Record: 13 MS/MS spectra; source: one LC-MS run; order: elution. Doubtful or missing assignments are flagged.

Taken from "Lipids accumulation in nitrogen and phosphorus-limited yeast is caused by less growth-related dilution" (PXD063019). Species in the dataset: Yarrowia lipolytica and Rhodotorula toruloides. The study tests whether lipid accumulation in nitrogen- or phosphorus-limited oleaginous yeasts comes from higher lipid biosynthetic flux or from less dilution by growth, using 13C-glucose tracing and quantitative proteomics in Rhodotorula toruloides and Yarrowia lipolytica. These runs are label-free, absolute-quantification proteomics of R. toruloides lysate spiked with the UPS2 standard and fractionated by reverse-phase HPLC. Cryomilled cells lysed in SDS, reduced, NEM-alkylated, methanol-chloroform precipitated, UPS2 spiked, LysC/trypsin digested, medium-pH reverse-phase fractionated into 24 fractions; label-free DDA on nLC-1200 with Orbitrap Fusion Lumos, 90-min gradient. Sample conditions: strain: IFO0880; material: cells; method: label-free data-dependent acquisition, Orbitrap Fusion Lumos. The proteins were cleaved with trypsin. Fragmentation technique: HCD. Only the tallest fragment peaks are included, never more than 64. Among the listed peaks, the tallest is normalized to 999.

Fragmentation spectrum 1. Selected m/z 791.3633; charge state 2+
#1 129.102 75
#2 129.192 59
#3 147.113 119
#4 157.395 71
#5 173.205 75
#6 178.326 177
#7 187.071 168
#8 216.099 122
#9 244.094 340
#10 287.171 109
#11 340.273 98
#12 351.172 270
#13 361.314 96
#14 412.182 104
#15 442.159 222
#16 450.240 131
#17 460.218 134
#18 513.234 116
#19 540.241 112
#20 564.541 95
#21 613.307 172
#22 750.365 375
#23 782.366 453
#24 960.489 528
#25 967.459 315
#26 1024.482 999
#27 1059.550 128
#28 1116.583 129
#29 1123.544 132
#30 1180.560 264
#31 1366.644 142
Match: QSGEGVGPQEYVGM(+15.99)K
Certainty: 99%
Ion assignments:
#1 129.102 75 = y1-H2O
#2 129.192 59 = none
#3 147.113 119 = y1
#4 157.395 71 = none
#5 173.205 75 = none
#6 178.326 177 = none
#7 187.071 168 = internal GE
#8 216.099 122 = b2
#9 244.094 340 = internal GEG
#10 287.171 109 = y3-CH4SO
#11 340.273 98 = none
#12 351.172 270 = y3
#13 361.314 96 = none
#14 412.182 104 = internal GPQE
#15 442.159 222 = b5-NH3
#16 450.240 131 = y4
#17 460.218 134 = none
#18 513.234 116 = none
#19 540.241 112 = b6-H2O
#20 564.541 95 = none
#21 613.307 172 = y5
#22 750.365 375 = none
#23 782.366 453 = p-H2O(2+)
#24 960.489 528 = y9-CH4SO
#25 967.459 315 = y8
#26 1024.482 999 = y9
#27 1059.550 128 = y10-CH4SO
#28 1116.583 129 = none
#29 1123.544 132 = y10
#30 1180.560 264 = y11
#31 1366.644 142 = y13

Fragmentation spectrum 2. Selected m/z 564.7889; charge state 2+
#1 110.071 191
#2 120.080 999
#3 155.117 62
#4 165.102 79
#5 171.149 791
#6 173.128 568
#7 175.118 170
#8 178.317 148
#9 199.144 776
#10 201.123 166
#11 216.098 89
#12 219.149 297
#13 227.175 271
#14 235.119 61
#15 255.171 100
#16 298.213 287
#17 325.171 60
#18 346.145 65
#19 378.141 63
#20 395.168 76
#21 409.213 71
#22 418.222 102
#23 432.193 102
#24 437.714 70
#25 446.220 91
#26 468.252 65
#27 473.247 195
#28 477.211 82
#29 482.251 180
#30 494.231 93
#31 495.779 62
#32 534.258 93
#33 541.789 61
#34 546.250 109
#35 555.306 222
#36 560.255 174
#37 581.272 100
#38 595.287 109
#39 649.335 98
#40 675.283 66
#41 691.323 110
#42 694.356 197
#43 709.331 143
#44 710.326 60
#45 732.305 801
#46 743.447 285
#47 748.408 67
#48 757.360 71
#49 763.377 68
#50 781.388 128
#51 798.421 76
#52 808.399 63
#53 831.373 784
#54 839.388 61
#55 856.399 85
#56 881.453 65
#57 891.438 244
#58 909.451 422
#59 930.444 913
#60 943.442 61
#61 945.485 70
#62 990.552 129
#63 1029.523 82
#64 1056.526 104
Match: VVVVGDGAC(+125.05)GK
Certainty: 99%
Ion assignments:
#1 110.071 191 = none
#2 120.080 999 = none
#3 155.117 62 = none
#4 165.102 79 = none
#5 171.149 791 = a2
#6 173.128 568 = none
#7 175.118 170 = none
#8 178.317 148 = none
#9 199.144 776 = b2
#10 201.123 166 = none
#11 216.098 89 = none
#12 219.149 297 = none
#13 227.175 271 = none
#14 235.119 61 = none
#15 255.171 100 = none
#16 298.213 287 = b3
#17 325.171 60 = none
#18 346.145 65 = none
#19 378.141 63 = none
#20 395.168 76 = none
#21 409.213 71 = none
#22 418.222 102 = none
#23 432.193 102 = y3
#24 437.714 70 = none
#25 446.220 91 = none
#26 468.252 65 = none
#27 473.247 195 = none
#28 477.211 82 = none
#29 482.251 180 = none
#30 494.231 93 = none
#31 495.779 62 = none
#32 534.258 93 = none
#33 541.789 61 = none
#34 546.250 109 = none
#35 555.306 222 = none
#36 560.255 174 = y5
#37 581.272 100 = none
#38 595.287 109 = none
#39 649.335 98 = none
#40 675.283 66 = y6
#41 691.323 110 = none
#42 694.356 197 = none
#43 709.331 143 = none
#44 710.326 60 = none
#45 732.305 801 = y7
#46 743.447 285 = none
#47 748.408 67 = none
#48 757.360 71 = none
#49 763.377 68 = none
#50 781.388 128 = none
#51 798.421 76 = none
#52 808.399 63 = none
#53 831.373 784 = y8
#54 839.388 61 = none
#55 856.399 85 = none
#56 881.453 65 = none
#57 891.438 244 = none
#58 909.451 422 = none
#59 930.444 913 = y9
#60 943.442 61 = none
#61 945.485 70 = none
#62 990.552 129 = none
#63 1029.523 82 = none
#64 1056.526 104 = none

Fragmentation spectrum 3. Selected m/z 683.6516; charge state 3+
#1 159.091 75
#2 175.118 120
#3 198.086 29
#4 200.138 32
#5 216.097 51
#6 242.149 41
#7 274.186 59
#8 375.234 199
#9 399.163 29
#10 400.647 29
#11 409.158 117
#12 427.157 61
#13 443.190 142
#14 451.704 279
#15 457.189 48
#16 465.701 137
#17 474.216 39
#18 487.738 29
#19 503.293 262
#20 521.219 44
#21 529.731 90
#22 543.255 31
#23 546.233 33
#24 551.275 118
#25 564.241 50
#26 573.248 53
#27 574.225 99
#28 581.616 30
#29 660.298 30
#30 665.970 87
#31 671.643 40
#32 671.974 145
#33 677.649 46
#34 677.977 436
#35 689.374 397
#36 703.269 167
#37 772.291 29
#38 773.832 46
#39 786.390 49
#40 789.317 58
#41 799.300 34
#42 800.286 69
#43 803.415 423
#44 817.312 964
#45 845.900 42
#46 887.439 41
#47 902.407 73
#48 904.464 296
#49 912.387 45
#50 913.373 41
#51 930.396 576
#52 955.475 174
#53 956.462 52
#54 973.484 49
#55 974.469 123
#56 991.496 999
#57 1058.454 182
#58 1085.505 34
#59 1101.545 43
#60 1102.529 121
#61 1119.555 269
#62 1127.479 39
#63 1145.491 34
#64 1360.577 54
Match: SSDHFENIQSTNWQTVR
Certainty: 99%
Ion assignments:
#1 159.091 75 = immonium W
#2 175.118 120 = y1
#3 198.086 29 = internal QS-H2O
#4 200.138 32 = none
#5 216.097 51 = internal QS
#6 242.149 41 = internal IQ
#7 274.186 59 = y2
#8 375.234 199 = y3
#9 399.163 29 = a4
#10 400.647 29 = b7-NH3(2+)
#11 409.158 117 = b7(2+)
#12 427.157 61 = b4
#13 443.190 142 = none
#14 451.704 279 = none
#15 457.189 48 = b8-NH3(2+)
#16 465.701 137 = b8(2+)
#17 474.216 39 = none
#18 487.738 29 = y8-NH3(2+)
#19 503.293 262 = y4
#20 521.219 44 = b9-NH3(2+)
#21 529.731 90 = b9(2+)
#22 543.255 31 = none
#23 546.233 33 = a5
#24 551.275 118 = y9-H2O(2+)
#25 564.241 50 = b10-H2O(2+)
#26 573.248 53 = b10(2+)
#27 574.225 99 = b5
#28 581.616 30 = none
#29 660.298 30 = none
#30 665.970 87 = none
#31 671.643 40 = none
#32 671.974 145 = none
#33 677.649 46 = p-H2O(3+)
#34 677.977 436 = p-NH3(3+)
#35 689.374 397 = y5
#36 703.269 167 = b6
#37 772.291 29 = none
#38 773.832 46 = b13(2+)
#39 786.390 49 = y6-NH3
#40 789.317 58 = a7
#41 799.300 34 = b7-H2O
#42 800.286 69 = b7-NH3
#43 803.415 423 = y6
#44 817.312 964 = b7
#45 845.900 42 = none
#46 887.439 41 = y7-NH3
#47 902.407 73 = a8
#48 904.464 296 = y7
#49 912.387 45 = b8-H2O
#50 913.373 41 = b8-NH3
#51 930.396 576 = b8
#52 955.475 174 = none
#53 956.462 52 = none
#54 973.484 49 = y8-H2O
#55 974.469 123 = y8-NH3
#56 991.496 999 = y8
#57 1058.454 182 = b9
#58 1085.505 34 = none
#59 1101.545 43 = y9-H2O
#60 1102.529 121 = y9-NH3
#61 1119.555 269 = y9
#62 1127.479 39 = b10-H2O
#63 1145.491 34 = b10
#64 1360.577 54 = b12

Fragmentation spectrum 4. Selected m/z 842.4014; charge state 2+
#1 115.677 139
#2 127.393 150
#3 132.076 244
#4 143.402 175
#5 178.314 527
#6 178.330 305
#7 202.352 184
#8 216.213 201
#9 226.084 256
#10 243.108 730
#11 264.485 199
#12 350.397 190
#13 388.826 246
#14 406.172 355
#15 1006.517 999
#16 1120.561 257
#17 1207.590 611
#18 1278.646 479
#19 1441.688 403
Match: NQYASNPTNTIFDAK
Certainty: 90%
Ion assignments:
#1 115.677 139 = none
#2 127.393 150 = none
#3 132.076 244 = none
#4 143.402 175 = none
#5 178.314 527 = none
#6 178.330 305 = none
#7 202.352 184 = none
#8 216.213 201 = none
#9 226.084 256 = b2-NH3
#10 243.108 730 = b2
#11 264.485 199 = none
#12 350.397 190 = none
#13 388.826 246 = none
#14 406.172 355 = b3
#15 1006.517 999 = y9
#16 1120.561 257 = y10
#17 1207.590 611 = y11
#18 1278.646 479 = none
#19 1441.688 403 = y13

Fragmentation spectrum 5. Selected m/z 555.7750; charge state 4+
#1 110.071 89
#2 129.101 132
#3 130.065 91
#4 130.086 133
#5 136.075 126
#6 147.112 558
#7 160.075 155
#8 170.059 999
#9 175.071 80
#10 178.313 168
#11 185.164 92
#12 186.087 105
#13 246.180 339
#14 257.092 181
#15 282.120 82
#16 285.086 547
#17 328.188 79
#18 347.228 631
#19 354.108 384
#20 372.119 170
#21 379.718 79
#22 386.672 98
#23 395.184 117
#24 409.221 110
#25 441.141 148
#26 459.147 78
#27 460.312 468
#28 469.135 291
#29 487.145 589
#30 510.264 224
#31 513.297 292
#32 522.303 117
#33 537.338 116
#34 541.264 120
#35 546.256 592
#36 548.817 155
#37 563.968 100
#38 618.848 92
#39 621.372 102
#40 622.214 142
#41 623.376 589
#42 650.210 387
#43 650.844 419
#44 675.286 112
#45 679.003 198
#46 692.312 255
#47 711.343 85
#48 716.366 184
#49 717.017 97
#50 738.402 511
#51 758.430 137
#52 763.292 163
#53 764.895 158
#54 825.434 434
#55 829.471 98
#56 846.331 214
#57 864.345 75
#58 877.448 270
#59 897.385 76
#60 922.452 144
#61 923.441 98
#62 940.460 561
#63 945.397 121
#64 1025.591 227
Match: ANSGHPGAPMGM(+15.99)APVAHVLFSR
Certainty: 95%
Ion assignments:
#1 110.071 89 = immonium H
#2 129.101 132 = none
#3 130.065 91 = none
#4 130.086 133 = none
#5 136.075 126 = none
#6 147.112 558 = none
#7 160.075 155 = none
#8 170.059 999 = none
#9 175.071 80 = none
#10 178.313 168 = none
#11 185.164 92 = none
#12 186.087 105 = b2
#13 246.180 339 = none
#14 257.092 181 = none
#15 282.120 82 = internal SGH
#16 285.086 547 = none
#17 328.188 79 = none
#18 347.228 631 = none
#19 354.108 384 = none
#20 372.119 170 = none
#21 379.718 79 = y6(2+)
#22 386.672 98 = b9-NH3(2+)
#23 395.184 117 = b9(2+)
#24 409.221 110 = y3
#25 441.141 148 = none
#26 459.147 78 = none
#27 460.312 468 = none
#28 469.135 291 = none
#29 487.145 589 = none
#30 510.264 224 = y14(3+)
#31 513.297 292 = y9(2+)
#32 522.303 117 = y4
#33 537.338 116 = none
#34 541.264 120 = none
#35 546.256 592 = none
#36 548.817 155 = y10(2+)
#37 563.968 100 = none
#38 618.848 92 = y12-CH4SO(2+)
#39 621.372 102 = y5
#40 622.214 142 = none
#41 623.376 589 = none
#42 650.210 387 = none
#43 650.844 419 = y12(2+)
#44 675.286 112 = b8-NH3
#45 679.003 198 = y20(3+)
#46 692.312 255 = b8
#47 711.343 85 = none
#48 716.366 184 = y13(2+)
#49 717.017 97 = y21(3+)
#50 738.402 511 = none
#51 758.430 137 = y6
#52 763.292 163 = none
#53 764.895 158 = y14(2+)
#54 825.434 434 = none
#55 829.471 98 = y7
#56 846.331 214 = none
#57 864.345 75 = none
#58 877.448 270 = y17(2+)
#59 897.385 76 = none
#60 922.452 144 = none
#61 923.441 98 = none
#62 940.460 561 = none
#63 945.397 121 = none
#64 1025.591 227 = y9

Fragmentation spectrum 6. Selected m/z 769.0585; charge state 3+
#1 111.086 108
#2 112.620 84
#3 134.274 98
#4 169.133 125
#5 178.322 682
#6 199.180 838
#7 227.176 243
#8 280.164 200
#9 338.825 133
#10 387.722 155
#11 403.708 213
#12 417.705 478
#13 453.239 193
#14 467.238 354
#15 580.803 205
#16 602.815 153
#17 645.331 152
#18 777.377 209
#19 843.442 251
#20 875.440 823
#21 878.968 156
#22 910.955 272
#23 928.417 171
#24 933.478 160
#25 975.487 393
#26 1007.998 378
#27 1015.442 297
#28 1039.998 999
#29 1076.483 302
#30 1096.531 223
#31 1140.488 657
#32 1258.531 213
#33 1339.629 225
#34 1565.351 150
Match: IIEEAPVTIAKPDTFEQM(+15.99)EK
Certainty: 90%
Ion assignments:
#1 111.086 108 = none
#2 112.620 84 = none
#3 134.274 98 = none
#4 169.133 125 = none
#5 178.322 682 = none
#6 199.180 838 = a2
#7 227.176 243 = b2
#8 280.164 200 = none
#9 338.825 133 = none
#10 387.722 155 = none
#11 403.708 213 = none
#12 417.705 478 = none
#13 453.239 193 = none
#14 467.238 354 = none
#15 580.803 205 = none
#16 602.815 153 = none
#17 645.331 152 = none
#18 777.377 209 = y13(2+)
#19 843.442 251 = y15-CH4SO(2+)
#20 875.440 823 = y15(2+)
#21 878.968 156 = none
#22 910.955 272 = y16(2+)
#23 928.417 171 = y7
#24 933.478 160 = b17-NH3(2+)
#25 975.487 393 = y17(2+)
#26 1007.998 378 = y18-CH4SO(2+)
#27 1015.442 297 = none
#28 1039.998 999 = y18(2+)
#29 1076.483 302 = y9-CH4SO
#30 1096.531 223 = y19(2+)
#31 1140.488 657 = y9
#32 1258.531 213 = none
#33 1339.629 225 = y11
#34 1565.351 150 = none

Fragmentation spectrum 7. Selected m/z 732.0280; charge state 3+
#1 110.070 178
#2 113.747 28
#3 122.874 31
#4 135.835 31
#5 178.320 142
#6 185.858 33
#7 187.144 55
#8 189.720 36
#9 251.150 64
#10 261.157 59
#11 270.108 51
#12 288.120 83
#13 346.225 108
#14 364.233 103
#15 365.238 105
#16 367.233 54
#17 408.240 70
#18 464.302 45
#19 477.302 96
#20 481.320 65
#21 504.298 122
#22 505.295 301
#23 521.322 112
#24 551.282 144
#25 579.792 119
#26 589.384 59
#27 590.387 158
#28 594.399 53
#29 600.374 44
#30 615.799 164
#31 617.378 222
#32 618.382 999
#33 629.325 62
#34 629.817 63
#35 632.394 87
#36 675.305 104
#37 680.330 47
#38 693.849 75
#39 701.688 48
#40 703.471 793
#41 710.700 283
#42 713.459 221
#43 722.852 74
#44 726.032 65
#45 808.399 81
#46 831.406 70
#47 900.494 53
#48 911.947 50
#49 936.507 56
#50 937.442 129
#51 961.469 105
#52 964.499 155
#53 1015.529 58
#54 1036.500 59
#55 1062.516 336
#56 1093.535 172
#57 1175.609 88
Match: M(+15.99)RYPSLSIHGVEGAFSGQGGK
Certainty: 90%
Ion assignments:
#1 110.070 178 = immonium H
#2 113.747 28 = none
#3 122.874 31 = none
#4 135.835 31 = none
#5 178.320 142 = none
#6 185.858 33 = none
#7 187.144 55 = none
#8 189.720 36 = none
#9 251.150 64 = none
#10 261.157 59 = y3
#11 270.108 51 = none
#12 288.120 83 = none
#13 346.225 108 = none
#14 364.233 103 = none
#15 365.238 105 = none
#16 367.233 54 = none
#17 408.240 70 = none
#18 464.302 45 = none
#19 477.302 96 = none
#20 481.320 65 = none
#21 504.298 122 = none
#22 505.295 301 = none
#23 521.322 112 = none
#24 551.282 144 = b9(2+)
#25 579.792 119 = b10(2+)
#26 589.384 59 = none
#27 590.387 158 = none
#28 594.399 53 = none
#29 600.374 44 = none
#30 615.799 164 = y13(2+)
#31 617.378 222 = none
#32 618.382 999 = none
#33 629.325 62 = b11(2+)
#34 629.817 63 = none
#35 632.394 87 = none
#36 675.305 104 = none
#37 680.330 47 = none
#38 693.849 75 = b12(2+)
#39 701.688 48 = none
#40 703.471 793 = none
#41 710.700 283 = p-CH4SO(3+)
#42 713.459 221 = none
#43 722.852 74 = none
#44 726.032 65 = p-H2O(3+)
#45 808.399 81 = y9
#46 831.406 70 = b15(2+)
#47 900.494 53 = b8-CH4SO
#48 911.947 50 = none
#49 936.507 56 = a8
#50 937.442 129 = y10
#51 961.469 105 = none
#52 964.499 155 = b8
#53 1015.529 58 = none
#54 1036.500 59 = y11
#55 1062.516 336 = none
#56 1093.535 172 = y12
#57 1175.609 88 = none

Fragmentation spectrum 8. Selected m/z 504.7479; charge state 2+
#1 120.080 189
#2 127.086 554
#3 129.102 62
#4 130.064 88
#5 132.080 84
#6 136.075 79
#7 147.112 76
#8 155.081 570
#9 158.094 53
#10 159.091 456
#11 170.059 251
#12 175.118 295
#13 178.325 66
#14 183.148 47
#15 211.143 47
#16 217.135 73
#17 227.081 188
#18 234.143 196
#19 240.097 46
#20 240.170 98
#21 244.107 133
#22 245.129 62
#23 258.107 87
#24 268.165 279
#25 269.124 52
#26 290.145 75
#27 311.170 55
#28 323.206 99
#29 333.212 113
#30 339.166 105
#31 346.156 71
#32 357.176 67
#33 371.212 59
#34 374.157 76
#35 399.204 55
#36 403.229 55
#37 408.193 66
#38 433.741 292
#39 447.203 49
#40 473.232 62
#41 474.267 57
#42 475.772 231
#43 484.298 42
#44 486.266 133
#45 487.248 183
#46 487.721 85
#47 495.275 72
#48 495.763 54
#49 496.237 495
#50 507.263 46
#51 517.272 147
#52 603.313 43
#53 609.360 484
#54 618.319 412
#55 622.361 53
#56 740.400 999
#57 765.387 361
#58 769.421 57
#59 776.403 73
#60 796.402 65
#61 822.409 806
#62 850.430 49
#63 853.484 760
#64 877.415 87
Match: WGFTNLDR
Certainty: 99%
Ion assignments:
#1 120.080 189 = immonium F
#2 127.086 554 = none
#3 129.102 62 = none
#4 130.064 88 = none
#5 132.080 84 = none
#6 136.075 79 = none
#7 147.112 76 = none
#8 155.081 570 = none
#9 158.094 53 = y1-NH3
#10 159.091 456 = immonium W
#11 170.059 251 = none
#12 175.118 295 = y1
#13 178.325 66 = none
#14 183.148 47 = none
#15 211.143 47 = none
#16 217.135 73 = none
#17 227.081 188 = none
#18 234.143 196 = none
#19 240.097 46 = none
#20 240.170 98 = none
#21 244.107 133 = b2
#22 245.129 62 = none
#23 258.107 87 = none
#24 268.165 279 = none
#25 269.124 52 = none
#26 290.145 75 = y2
#27 311.170 55 = none
#28 323.206 99 = none
#29 333.212 113 = none
#30 339.166 105 = none
#31 346.156 71 = none
#32 357.176 67 = none
#33 371.212 59 = none
#34 374.157 76 = none
#35 399.204 55 = none
#36 403.229 55 = y3
#37 408.193 66 = none
#38 433.741 292 = none
#39 447.203 49 = none
#40 473.232 62 = none
#41 474.267 57 = none
#42 475.772 231 = none
#43 484.298 42 = none
#44 486.266 133 = none
#45 487.248 183 = none
#46 487.721 85 = none
#47 495.275 72 = none
#48 495.763 54 = none
#49 496.237 495 = p-NH3(2+)
#50 507.263 46 = none
#51 517.272 147 = y4
#52 603.313 43 = none
#53 609.360 484 = none
#54 618.319 412 = y5
#55 622.361 53 = none
#56 740.400 999 = none
#57 765.387 361 = y6
#58 769.421 57 = none
#59 776.403 73 = none
#60 796.402 65 = none
#61 822.409 806 = y7
#62 850.430 49 = none
#63 853.484 760 = none
#64 877.415 87 = none

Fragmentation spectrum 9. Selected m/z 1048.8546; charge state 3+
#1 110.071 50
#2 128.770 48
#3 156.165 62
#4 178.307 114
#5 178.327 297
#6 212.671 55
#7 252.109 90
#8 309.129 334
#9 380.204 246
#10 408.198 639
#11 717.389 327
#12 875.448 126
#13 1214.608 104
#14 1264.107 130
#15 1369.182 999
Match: GGHGVPISNFANAQYYHEITIGTPPQTFK
Certainty: 60%
Ion assignments:
#1 110.071 50 = immonium H
#2 128.770 48 = none
#3 156.165 62 = none
#4 178.307 114 = none
#5 178.327 297 = none
#6 212.671 55 = none
#7 252.109 90 = b3
#8 309.129 334 = b4
#9 380.204 246 = a5
#10 408.198 639 = b5
#11 717.389 327 = y6
#12 875.448 126 = y8
#13 1214.608 104 = none
#14 1264.107 130 = y22(2+)
#15 1369.182 999 = y24(2+)

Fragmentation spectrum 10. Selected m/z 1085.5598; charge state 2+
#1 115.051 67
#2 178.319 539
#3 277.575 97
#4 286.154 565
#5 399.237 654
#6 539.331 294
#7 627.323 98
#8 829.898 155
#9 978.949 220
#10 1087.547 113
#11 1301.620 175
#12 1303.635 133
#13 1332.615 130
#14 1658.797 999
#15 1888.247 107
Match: VWIIPASASASASSSSEPPIGR
Certainty: 90%
Ion assignments:
#1 115.051 67 = none
#2 178.319 539 = none
#3 277.575 97 = none
#4 286.154 565 = b2
#5 399.237 654 = b3
#6 539.331 294 = y5
#7 627.323 98 = none
#8 829.898 155 = y18(2+)
#9 978.949 220 = none
#10 1087.547 113 = y11
#11 1301.620 175 = none
#12 1303.635 133 = none
#13 1332.615 130 = y14
#14 1658.797 999 = y18
#15 1888.247 107 = none

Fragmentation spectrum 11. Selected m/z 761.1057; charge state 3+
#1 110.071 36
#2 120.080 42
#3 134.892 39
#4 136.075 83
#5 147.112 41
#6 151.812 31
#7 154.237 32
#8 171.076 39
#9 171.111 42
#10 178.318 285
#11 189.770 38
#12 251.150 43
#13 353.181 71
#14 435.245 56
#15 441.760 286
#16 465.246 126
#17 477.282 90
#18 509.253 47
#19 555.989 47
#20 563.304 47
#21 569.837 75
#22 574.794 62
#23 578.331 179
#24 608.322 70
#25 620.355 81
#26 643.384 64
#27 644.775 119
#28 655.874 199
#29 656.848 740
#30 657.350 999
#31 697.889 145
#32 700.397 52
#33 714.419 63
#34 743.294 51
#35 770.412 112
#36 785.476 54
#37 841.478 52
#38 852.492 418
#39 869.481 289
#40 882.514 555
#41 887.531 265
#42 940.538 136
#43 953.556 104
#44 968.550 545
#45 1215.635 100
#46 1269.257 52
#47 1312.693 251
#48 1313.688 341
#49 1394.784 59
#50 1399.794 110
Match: DVLHIPLVPTATAAPAAAAPTRK
Certainty: 90%
Ion assignments:
#1 110.071 36 = immonium H
#2 120.080 42 = none
#3 134.892 39 = none
#4 136.075 83 = none
#5 147.112 41 = y1
#6 151.812 31 = none
#7 154.237 32 = none
#8 171.076 39 = none
#9 171.111 42 = none
#10 178.318 285 = none
#11 189.770 38 = none
#12 251.150 43 = internal LH
#13 353.181 71 = none
#14 435.245 56 = none
#15 441.760 286 = y9(2+)
#16 465.246 126 = b4
#17 477.282 90 = y10(2+)
#18 509.253 47 = none
#19 555.989 47 = none
#20 563.304 47 = none
#21 569.837 75 = b11-H2O(2+)
#22 574.794 62 = none
#23 578.331 179 = b5
#24 608.322 70 = none
#25 620.355 81 = b12-H2O(2+)
#26 643.384 64 = y6
#27 644.775 119 = none
#28 655.874 199 = b13-H2O(2+)
#29 656.848 740 = none
#30 657.350 999 = none
#31 697.889 145 = y15(2+)
#32 700.397 52 = b14(2+)
#33 714.419 63 = y7
#34 743.294 51 = none
#35 770.412 112 = none
#36 785.476 54 = y8
#37 841.478 52 = none
#38 852.492 418 = y18(2+)
#39 869.481 289 = none
#40 882.514 555 = y9
#41 887.531 265 = b8
#42 940.538 136 = none
#43 953.556 104 = y10
#44 968.550 545 = y20-H2O(2+)
#45 1215.635 100 = none
#46 1269.257 52 = none
#47 1312.693 251 = none
#48 1313.688 341 = none
#49 1394.784 59 = y15
#50 1399.794 110 = b14

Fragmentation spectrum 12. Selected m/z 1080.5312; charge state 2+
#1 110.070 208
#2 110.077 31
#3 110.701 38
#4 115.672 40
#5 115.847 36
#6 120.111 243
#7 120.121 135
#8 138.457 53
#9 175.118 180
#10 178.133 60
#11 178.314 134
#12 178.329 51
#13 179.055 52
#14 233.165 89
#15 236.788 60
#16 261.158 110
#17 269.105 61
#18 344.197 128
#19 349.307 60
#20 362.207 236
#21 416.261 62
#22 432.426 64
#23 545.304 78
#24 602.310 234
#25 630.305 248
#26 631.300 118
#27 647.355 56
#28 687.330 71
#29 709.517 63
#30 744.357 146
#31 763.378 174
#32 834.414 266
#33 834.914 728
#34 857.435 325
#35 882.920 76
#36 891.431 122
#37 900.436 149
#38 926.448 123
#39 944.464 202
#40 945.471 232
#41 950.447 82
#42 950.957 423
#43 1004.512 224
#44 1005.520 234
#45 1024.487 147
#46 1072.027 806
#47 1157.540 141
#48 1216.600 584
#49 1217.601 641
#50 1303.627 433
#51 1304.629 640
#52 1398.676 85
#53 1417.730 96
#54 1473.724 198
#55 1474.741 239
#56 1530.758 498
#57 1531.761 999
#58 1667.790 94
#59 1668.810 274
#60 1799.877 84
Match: IFTMHGGLSPDLQSMEQIR
Certainty: 99%
Ion assignments:
#1 110.070 208 = immonium H
#2 110.077 31 = none
#3 110.701 38 = none
#4 115.672 40 = none
#5 115.847 36 = none
#6 120.111 243 = none
#7 120.121 135 = none
#8 138.457 53 = none
#9 175.118 180 = y1
#10 178.133 60 = none
#11 178.314 134 = none
#12 178.329 51 = none
#13 179.055 52 = none
#14 233.165 89 = a2
#15 236.788 60 = none
#16 261.158 110 = b2
#17 269.105 61 = internal MH
#18 344.197 128 = b3-H2O
#19 349.307 60 = none
#20 362.207 236 = b3
#21 416.261 62 = y3
#22 432.426 64 = none
#23 545.304 78 = y4
#24 602.310 234 = a5
#25 630.305 248 = b5
#26 631.300 118 = none
#27 647.355 56 = none
#28 687.330 71 = b6
#29 709.517 63 = none
#30 744.357 146 = b7
#31 763.378 174 = y6
#32 834.414 266 = y15(2+)
#33 834.914 728 = none
#34 857.435 325 = b8
#35 882.920 76 = none
#36 891.431 122 = y7
#37 900.436 149 = none
#38 926.448 123 = b9-H2O
#39 944.464 202 = b9
#40 945.471 232 = b9 isotope
#41 950.447 82 = y17(2+)
#42 950.957 423 = none
#43 1004.512 224 = y8
#44 1005.520 234 = y8 isotope
#45 1024.487 147 = none
#46 1072.027 806 = p-NH3(2+)
#47 1157.540 141 = none
#48 1216.600 584 = y10
#49 1217.601 641 = y10 isotope
#50 1303.627 433 = y11
#51 1304.629 640 = y11 isotope
#52 1398.676 85 = none
#53 1417.730 96 = none
#54 1473.724 198 = y13
#55 1474.741 239 = none
#56 1530.758 498 = y14
#57 1531.761 999 = none
#58 1667.790 94 = y15
#59 1668.810 274 = none
#60 1799.877 84 = none

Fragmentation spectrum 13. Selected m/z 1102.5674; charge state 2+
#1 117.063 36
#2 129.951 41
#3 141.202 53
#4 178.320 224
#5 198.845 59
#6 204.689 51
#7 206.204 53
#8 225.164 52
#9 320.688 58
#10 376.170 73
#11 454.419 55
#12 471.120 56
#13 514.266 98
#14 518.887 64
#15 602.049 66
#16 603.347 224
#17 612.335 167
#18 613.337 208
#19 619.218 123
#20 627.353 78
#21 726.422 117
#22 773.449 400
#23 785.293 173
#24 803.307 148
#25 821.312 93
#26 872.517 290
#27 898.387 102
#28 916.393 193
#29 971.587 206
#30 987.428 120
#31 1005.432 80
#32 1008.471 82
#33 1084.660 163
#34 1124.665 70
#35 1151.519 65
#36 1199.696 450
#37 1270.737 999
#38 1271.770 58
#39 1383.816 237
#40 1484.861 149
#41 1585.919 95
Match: SGETEDTTIADLVVGLGTGQIK
Certainty: 90%
Ion assignments:
#1 117.063 36 = none
#2 129.951 41 = none
#3 141.202 53 = none
#4 178.320 224 = none
#5 198.845 59 = none
#6 204.689 51 = none
#7 206.204 53 = none
#8 225.164 52 = none
#9 320.688 58 = none
#10 376.170 73 = none
#11 454.419 55 = none
#12 471.120 56 = none
#13 514.266 98 = none
#14 518.887 64 = none
#15 602.049 66 = none
#16 603.347 224 = y6
#17 612.335 167 = none
#18 613.337 208 = none
#19 619.218 123 = b6
#20 627.353 78 = y13-NH3(2+)
#21 726.422 117 = none
#22 773.449 400 = y8
#23 785.293 173 = none
#24 803.307 148 = b8-H2O
#25 821.312 93 = b8
#26 872.517 290 = y9
#27 898.387 102 = none
#28 916.393 193 = b9-H2O
#29 971.587 206 = y10
#30 987.428 120 = b10-H2O
#31 1005.432 80 = b10
#32 1008.471 82 = none
#33 1084.660 163 = y11
#34 1124.665 70 = none
#35 1151.519 65 = none
#36 1199.696 450 = y12
#37 1270.737 999 = y13
#38 1271.770 58 = none
#39 1383.816 237 = y14
#40 1484.861 149 = y15
#41 1585.919 95 = y16